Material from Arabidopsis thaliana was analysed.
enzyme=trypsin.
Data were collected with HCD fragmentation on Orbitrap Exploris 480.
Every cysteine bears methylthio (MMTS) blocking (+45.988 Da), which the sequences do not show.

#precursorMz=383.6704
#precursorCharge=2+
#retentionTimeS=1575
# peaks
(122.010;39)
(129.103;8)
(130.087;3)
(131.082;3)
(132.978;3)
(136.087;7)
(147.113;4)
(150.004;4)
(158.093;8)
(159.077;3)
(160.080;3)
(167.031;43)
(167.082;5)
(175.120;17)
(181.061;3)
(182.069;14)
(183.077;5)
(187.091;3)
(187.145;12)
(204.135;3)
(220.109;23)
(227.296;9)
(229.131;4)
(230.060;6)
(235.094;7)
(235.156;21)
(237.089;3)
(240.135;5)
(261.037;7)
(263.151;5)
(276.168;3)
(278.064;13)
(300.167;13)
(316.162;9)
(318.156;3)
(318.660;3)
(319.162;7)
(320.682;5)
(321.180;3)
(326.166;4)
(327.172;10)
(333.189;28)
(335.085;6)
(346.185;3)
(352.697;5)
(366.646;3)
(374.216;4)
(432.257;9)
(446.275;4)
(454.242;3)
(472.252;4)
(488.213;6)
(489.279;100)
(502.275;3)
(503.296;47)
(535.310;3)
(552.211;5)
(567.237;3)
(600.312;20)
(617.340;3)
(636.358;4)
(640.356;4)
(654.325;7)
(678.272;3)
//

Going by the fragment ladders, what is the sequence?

The uncharged mass of the precursor at m/z 383.6704 (2+) is 765.326 Da.

The y ladder begins at 19.018 (water plus a proton) and is read from the C-terminus:
y1 175.120: +156.102 = R
y2 276.168: +101.048 = T
y3 333.189: +57.021 = G
y4 432.257: +99.068 = V
y5 489.279: +57.022 = G
y6 617.340: +128.061 = Q
From the last y ion up to MH+: 148.99 = C(+45.99)

b ions, from the N-terminus, starting at a proton (1.007):
b2 278.064: +277.057 = maybe C(+45.99) + Q; order not shown
b3 335.085: +57.021 = G

The matched peptide is CQGVGTR, calculated mass 765.326 Da.

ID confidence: 0.99
Assigned peaks:
- 122.010: a1
- 131.082: int GT-CO
- 158.093: y1-NH3
- 159.077: int GT
- 175.120: y1
- 261.037: b2-NH3
- 276.168: y2
- 278.064: b2
- 300.167: y6-H2O 2+
- 316.162: y3-NH3
- 333.189: y3
- 335.085: b3
- 432.257: y4
- 472.252: y5-NH3
- 489.279: y5
- 600.312: y6-NH3
- 617.340: y6